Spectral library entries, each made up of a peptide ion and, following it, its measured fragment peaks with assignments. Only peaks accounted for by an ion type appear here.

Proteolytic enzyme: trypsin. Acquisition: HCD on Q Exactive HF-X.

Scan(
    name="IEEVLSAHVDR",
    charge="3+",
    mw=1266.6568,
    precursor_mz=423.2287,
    x=np.array([110.073,158.095,175.121,215.142,243.137,290.150,342.678,399.220,526.278,597.313,684.351,797.437]),
    ab=np.array([0.604,0.516,0.909,0.737,0.323,0.763,0.339,0.384,0.323,0.426,1.000,0.621]),
    annotation=["H immonium","y1-NH3","y1","a2","b2","y2","y6²⁺","y7²⁺","y4","y5","y6","y7"]
)
How sure: 90%

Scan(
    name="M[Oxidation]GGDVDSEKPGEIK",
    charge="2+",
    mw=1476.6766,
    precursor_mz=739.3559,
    x=np.array([129.104,130.088,147.115,177.071,205.066,260.200,262.088,313.117,377.117,397.213,448.190,476.187,525.311,543.321,551.301,591.216,637.329,665.832,671.417,707.357,730.351,789.287,807.295,887.499,935.385,1002.524,1101.586,1154.515,1216.609,1218.522,1330.661]),
    ab=np.array([0.230,0.094,0.337,0.051,0.229,0.315,0.083,0.132,0.487,0.097,0.193,0.189,0.071,0.814,0.101,0.151,0.106,0.076,0.171,1.000,0.201,0.055,0.116,0.349,0.061,0.584,0.218,0.059,0.089,0.092,0.063]),
    annotation=["y1-H2O","y1-NH3","y1","a2","b2","y2","b3","b4-CH4SO","b4","int PGEI","a5","b5","y5-H2O","y5","y10²⁺","b6","y12²⁺","y13²⁺","y6","p-CH4SO²⁺","p-H2O²⁺","b8-H2O","b8","y8","b9","y9","y10","b12-CH4SO","y11","b12","y13"]
)
How sure: 99%

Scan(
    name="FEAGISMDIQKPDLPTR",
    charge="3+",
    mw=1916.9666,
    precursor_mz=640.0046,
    x=np.array([102.057,120.082,143.120,171.115,173.131,175.121,201.126,229.120,240.137,242.153,249.127,257.164,258.112,258.149,277.122,329.186,334.110,348.159,373.224,405.182,447.194,486.310,534.323,591.836,601.338,657.356,698.392,700.872,757.414,785.926,821.445,826.488,885.967,954.549,1067.634,1182.659,1313.706,1400.727]),
    ab=np.array([0.047,1.000,0.100,0.065,0.344,0.070,0.174,0.030,0.063,0.073,0.809,0.055,0.028,0.030,0.619,0.038,0.133,0.080,0.128,0.061,0.049,0.358,0.044,0.058,0.026,0.071,0.540,0.363,0.059,0.199,0.463,0.172,0.051,0.156,0.058,0.084,0.035,0.045]),
    annotation=["E immonium","F immonium","int GI-CO","int GI","int IS-CO","y1","int IS","int DI","int GIS-H2O","int IQ","a2","int QK","int EAG","int GIS","b2","int AGIS","int SMD","b3","y3","b4","int ISMD","y4","y9²⁺","y10²⁺","y5","y11²⁺","y6","y12²⁺","y13²⁺","y14²⁺","y15²⁺","y7","y16²⁺","y8","y9","y10","y11","y12"]
)
How sure: 99%

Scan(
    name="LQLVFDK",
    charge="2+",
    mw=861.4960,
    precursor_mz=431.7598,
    x=np.array([101.073,120.083,129.104,130.088,147.115,214.158,225.126,242.153,244.133,262.143,341.223,355.238,366.212,391.203,409.211,475.258,508.283,621.369,731.421,732.403,749.429]),
    ab=np.array([0.131,0.135,0.204,0.106,0.311,0.096,0.328,0.715,0.060,0.441,0.041,0.088,0.188,0.044,0.726,0.058,0.322,1.000,0.061,0.434,0.237]),
    annotation=["Q immonium","F immonium","y1-H2O","y1-NH3","y1","a2","b2-NH3","b2","y2-H2O","y2","int QLV","b3","y6-H2O²⁺","y3-H2O","y3","int LVFD","y4","y5","y6-H2O","y6-NH3","y6"]
)
How sure: 99%